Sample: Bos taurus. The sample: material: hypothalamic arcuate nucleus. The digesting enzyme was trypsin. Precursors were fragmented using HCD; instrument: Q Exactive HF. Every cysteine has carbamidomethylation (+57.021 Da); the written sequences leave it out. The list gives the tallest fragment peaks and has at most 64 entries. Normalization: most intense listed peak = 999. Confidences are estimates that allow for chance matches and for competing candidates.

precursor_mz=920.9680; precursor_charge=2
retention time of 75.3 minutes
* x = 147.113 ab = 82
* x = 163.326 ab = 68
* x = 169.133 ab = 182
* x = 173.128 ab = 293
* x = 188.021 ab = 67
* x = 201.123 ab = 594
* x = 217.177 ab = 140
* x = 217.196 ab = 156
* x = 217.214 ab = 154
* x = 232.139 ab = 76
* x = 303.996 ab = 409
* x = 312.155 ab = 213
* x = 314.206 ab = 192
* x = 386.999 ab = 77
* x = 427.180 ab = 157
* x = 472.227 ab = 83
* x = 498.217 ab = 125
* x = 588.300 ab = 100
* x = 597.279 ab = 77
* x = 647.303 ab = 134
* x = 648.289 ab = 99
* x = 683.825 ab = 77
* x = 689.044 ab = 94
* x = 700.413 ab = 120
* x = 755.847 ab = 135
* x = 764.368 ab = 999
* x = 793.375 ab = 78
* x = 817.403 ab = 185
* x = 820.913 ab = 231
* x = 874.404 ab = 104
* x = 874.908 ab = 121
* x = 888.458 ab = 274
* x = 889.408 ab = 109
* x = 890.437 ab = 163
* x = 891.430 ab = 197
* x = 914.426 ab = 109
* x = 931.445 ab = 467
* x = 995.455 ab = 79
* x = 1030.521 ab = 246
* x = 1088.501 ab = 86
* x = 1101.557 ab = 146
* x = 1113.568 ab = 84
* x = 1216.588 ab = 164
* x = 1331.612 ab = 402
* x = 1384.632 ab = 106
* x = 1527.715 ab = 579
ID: SLLPVDDAVNGLNEEQK, probability 0.99
Molecular formula: C78H129N21O30 | Calculated monoisotopic mass: 1839.9214 Da | Precursor error: +0.0 ppm | Matched intensity: 62% | From protein: Isovaleryl-CoA dehydrogenase, mitochondrial (IVD, Q3SZI8) | Location: 34-50 | Taxon: Bos taurus | Precursor neutral mass: 1839.921 Da | Cleavage: one end was not made by the enzyme
Interpreted peaks:
ion	m/z
y1	147.11
y5	647.30
y7	817.40
y8	931.45
y9	1030.52
y10	1101.56
y11	1216.59
y12	1331.61
y14	1527.72
y14^2	764.37
y15^2	820.91
b2	201.12
b3	314.21
y8-NH3	914.43
y14-NH3^2	755.85
a2	173.13
int. PVD	312.16
int. PVDD	427.18
int. PVDDA	498.22